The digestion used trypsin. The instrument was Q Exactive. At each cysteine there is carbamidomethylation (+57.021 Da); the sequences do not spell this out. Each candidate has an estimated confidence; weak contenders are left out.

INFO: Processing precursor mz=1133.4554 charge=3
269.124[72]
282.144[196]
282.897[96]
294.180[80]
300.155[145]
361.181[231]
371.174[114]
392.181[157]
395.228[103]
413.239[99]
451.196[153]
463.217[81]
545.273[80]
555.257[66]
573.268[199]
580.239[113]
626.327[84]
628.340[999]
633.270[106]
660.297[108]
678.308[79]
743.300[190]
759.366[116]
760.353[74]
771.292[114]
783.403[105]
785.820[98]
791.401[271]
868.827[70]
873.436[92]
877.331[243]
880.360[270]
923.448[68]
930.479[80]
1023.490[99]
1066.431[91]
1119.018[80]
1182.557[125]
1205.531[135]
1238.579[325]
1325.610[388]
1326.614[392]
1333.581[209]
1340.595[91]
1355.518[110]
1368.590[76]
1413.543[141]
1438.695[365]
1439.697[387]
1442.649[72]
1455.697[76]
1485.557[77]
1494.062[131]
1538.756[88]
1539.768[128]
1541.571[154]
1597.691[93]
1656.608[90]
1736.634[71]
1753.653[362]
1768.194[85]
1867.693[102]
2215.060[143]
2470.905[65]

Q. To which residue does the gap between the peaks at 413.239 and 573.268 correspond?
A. The difference is 160.029, which corresponds to cysteine (C) with carbamidomethylation, residue mass 160.031.

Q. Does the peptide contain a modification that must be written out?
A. No, none.

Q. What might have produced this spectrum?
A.
  TPTICPLFCDYYNPDGECEWHYESCGK, probability 99%

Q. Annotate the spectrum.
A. {"y14+": 1753.65, "y7+": 880.36, "y14++": 877.33, "b5+": 573.27, "b3-H2O+": 282.14, "y6+": 743.30, "y12+": 1541.57, "y4+": 451.20, "b3+": 300.16, "y22++": 1413.54, "b10+": 1205.53, "y12++": 771.29, "int ICP": 371.17, "y5+": 580.24, "y10+": 1355.52, "int PLFCD": 633.27, "b7+": 783.40, "b4-H2O+": 395.23, "y15+": 1867.69, "b4+": 413.24, "y8+": 1066.43, "a11+": 1340.60, "y13+": 1656.61, "b8+": 930.48, "a5+": 545.27, "b11+": 1368.59, "y14-NH3+": 1736.63, "b5-H2O+": 555.26}

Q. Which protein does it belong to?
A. VWFD domain-containing protein (A0A671WTC0), residues 1076 to 1102.

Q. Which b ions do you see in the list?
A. b3, b4, b5, b7, b8, b10 and b11.